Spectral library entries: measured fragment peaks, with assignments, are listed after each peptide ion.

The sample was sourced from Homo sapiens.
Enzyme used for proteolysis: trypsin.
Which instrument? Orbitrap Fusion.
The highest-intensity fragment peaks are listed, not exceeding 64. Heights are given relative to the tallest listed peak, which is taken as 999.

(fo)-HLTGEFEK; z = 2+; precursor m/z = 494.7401
m/z:110.0720 abundance:447 assignment:imm. H,
m/z:120.0817 abundance:125 assignment:imm. F,
m/z:129.1031 abundance:395 assignment:y1-H2O,
m/z:130.0871 abundance:201 assignment:y1-NH3,
m/z:136.0766 abundance:292,
m/z:138.0669 abundance:69 assignment:a1,
m/z:147.1138 abundance:273 assignment:y1,
m/z:157.1348 abundance:312,
m/z:166.0622 abundance:645 assignment:b1,
m/z:173.4689 abundance:122,
m/z:175.1202 abundance:155,
m/z:181.1097 abundance:57,
m/z:185.1299 abundance:154,
m/z:187.1093 abundance:55,
m/z:209.1053 abundance:144,
m/z:223.1567 abundance:61,
m/z:226.1203 abundance:56,
m/z:235.1100 abundance:56,
m/z:240.1361 abundance:57,
m/z:245.1309 abundance:62,
m/z:249.1618 abundance:164,
m/z:251.1523 abundance:135 assignment:a2,
m/z:258.1470 abundance:93 assignment:y2-H2O,
m/z:260.1994 abundance:56,
m/z:276.1577 abundance:89 assignment:y2,
m/z:279.1473 abundance:150 assignment:b2,
m/z:288.1222 abundance:79 assignment:int(TGE),
m/z:322.1898 abundance:59,
m/z:334.1956 abundance:63,
m/z:348.1955 abundance:88,
m/z:362.1855 abundance:66 assignment:b3-H2O,
m/z:374.1938 abundance:49,
m/z:403.2326 abundance:55,
m/z:407.7470 abundance:131,
m/z:408.1951 abundance:82,
m/z:423.2286 abundance:71 assignment:y3,
m/z:457.2609 abundance:64,
m/z:467.2711 abundance:54,
m/z:473.3223 abundance:48,
m/z:476.2774 abundance:241,
m/z:481.2483 abundance:62,
m/z:485.2558 abundance:57,
m/z:485.7413 abundance:193 assignment:parent-H2O(2+),
m/z:511.7961 abundance:159,
m/z:528.2981 abundance:50,
m/z:538.2676 abundance:62 assignment:a5,
m/z:548.2529 abundance:80 assignment:b5-H2O,
m/z:566.2629 abundance:140 assignment:b5,
m/z:568.3387 abundance:99,
m/z:570.3331 abundance:61,
m/z:609.2966 abundance:126 assignment:y5,
m/z:645.3655 abundance:120,
m/z:649.8716 abundance:247,
m/z:667.3835 abundance:107,
m/z:685.3865 abundance:138,
m/z:685.8913 abundance:144,
m/z:695.3213 abundance:58 assignment:b6-H2O,
m/z:710.3419 abundance:380 assignment:y6,
m/z:717.4291 abundance:53,
m/z:744.4293 abundance:68,
m/z:814.4863 abundance:999,
m/z:823.4274 abundance:152 assignment:y7,
m/z:824.4047 abundance:76,
m/z:951.5460 abundance:115
Confidence: highly likely